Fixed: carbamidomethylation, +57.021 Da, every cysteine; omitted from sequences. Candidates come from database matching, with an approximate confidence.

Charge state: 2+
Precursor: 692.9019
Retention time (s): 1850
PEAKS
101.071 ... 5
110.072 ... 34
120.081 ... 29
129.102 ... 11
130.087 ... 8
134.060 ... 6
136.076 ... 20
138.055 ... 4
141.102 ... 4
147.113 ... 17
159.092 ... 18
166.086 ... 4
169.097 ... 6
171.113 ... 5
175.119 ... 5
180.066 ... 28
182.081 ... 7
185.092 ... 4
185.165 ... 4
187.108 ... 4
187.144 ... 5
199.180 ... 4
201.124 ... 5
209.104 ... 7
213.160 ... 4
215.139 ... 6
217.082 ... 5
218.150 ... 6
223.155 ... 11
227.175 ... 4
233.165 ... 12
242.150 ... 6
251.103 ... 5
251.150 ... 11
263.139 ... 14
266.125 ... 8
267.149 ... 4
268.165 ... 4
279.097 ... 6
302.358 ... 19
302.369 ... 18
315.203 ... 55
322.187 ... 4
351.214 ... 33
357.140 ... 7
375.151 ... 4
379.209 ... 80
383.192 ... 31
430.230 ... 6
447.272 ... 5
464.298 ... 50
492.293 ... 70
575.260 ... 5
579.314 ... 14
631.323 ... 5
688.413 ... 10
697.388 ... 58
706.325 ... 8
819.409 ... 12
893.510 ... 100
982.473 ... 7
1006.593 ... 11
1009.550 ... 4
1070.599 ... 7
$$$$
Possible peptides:
  LGAHIPVPGLDPAK - firm, 99%
Modified residues: none
Chemical formula: C64H105N17O17
Precursor mass error: +1.3 ppm
Intensity explained: 70%
Bond coverage: 9 of 13
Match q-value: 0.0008
Source protein: Protein translocase subunit SecY (secY, A0A2S6FBB3)
Residues: 36-49
Taxon: Legionella pneumophila
Residues whose order the peaks leave open: L1-G2, P6-V7, P8-L10
Interpreted peaks: y1 at 147.113; y2 at 218.150; y3 at 315.203; y4 at 430.230; y7 at 697.388; y9 at 893.510; y10 at 1006.593; b2 at 171.113; b3 at 242.150; b4 at 379.209; b5 at 492.293; b7 at 688.413; b11 at 1070.599; y1-18 at 129.102; y1-17 at 130.087; y2-17 at 201.124; a4 at 351.214; a5 at 464.298; int(PA-28) at 141.102; int(PA) at 169.097; int(AH) at 209.104; int(HI-28) at 223.155; int(HI) at 251.150; int(GAH) at 266.125; int(PGL) at 268.165; int(AHI) at 322.187; int(PGLD) at 383.192; int(HIPV) at 447.272; int(PVPGLD) at 579.314; immonium H at 110.072

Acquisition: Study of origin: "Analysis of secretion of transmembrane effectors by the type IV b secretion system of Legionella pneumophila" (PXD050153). The sample comes from Legionella pneumophila. Proteins were subjected to digestion with trypsin. Acquired on Q Exactive with HCD.